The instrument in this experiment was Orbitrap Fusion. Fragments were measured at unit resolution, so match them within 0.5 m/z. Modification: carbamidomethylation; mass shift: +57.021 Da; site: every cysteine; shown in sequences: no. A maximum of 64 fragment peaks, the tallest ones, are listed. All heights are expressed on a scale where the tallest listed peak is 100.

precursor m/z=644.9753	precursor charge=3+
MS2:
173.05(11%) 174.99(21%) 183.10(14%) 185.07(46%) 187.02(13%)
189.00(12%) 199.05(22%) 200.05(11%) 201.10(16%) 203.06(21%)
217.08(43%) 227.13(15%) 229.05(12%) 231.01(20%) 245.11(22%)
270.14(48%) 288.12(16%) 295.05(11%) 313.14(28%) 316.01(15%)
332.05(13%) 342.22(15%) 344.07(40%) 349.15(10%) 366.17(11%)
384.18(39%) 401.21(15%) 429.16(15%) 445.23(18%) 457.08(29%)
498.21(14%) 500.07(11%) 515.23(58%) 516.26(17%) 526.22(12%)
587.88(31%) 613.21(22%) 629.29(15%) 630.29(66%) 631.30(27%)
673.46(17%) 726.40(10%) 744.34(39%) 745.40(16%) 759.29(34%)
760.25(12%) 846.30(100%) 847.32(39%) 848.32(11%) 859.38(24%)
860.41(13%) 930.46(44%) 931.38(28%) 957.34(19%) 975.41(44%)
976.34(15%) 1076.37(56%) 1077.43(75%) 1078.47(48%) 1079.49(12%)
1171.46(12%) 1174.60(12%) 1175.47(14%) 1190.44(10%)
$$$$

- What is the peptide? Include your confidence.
  SSLLDDLLTESEDMAQR[+10.0083]
Chance of being right: 99%

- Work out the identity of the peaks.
  185.07 (y1), 313.14 (y2), 384.18 (y3), 515.23 (y4), 630.29 (y5), 759.29 (y6), 846.30 (y7), 975.41 (y8), 1076.37 (y9), 174.99 (b2), 288.12 (b3), 401.21 (b4), 744.34 (b7), 429.16 (b8^2), 1174.60 (b11), 587.88 (b11^2), 366.17 (y3-18), 957.34 (y8-18), 1171.46 (y10-18), 270.14 (b3-18), 726.40 (b7-18), 498.21 (b5-18 or y4-17), 613.21 (b6-18 or y5-17), 745.40 (b7 M+1), 760.25 (y6 M+1), 847.32 (y7 M+1), 976.34 (y8 M+1)

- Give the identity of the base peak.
  At m/z 846.30 the ion is y7, which denotes the last 7 residues (SEDMAQR), charge 1+.

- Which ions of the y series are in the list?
  y1, y2, y3, y4, y5, y6, y7, y8 and y9.

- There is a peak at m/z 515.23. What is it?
  Peak at m/z 515.23, assigned y4: the last 4 residues (MAQR), charge 1+.

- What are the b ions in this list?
  b2, b3, b4, b7, b8 and b11.